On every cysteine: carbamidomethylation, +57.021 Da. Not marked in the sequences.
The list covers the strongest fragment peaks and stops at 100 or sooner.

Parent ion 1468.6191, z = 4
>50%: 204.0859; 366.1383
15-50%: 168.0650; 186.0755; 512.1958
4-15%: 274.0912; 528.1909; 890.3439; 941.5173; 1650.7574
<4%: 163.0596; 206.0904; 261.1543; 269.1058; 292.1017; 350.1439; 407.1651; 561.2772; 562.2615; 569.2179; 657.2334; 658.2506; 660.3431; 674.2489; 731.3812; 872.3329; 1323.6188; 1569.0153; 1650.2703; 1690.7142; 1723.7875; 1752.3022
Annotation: none
Proposed peptide: no reliable match
Measured neutral mass: 5870.447 Da

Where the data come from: Digestion was done with trypsin. Fragmentation method: HCD.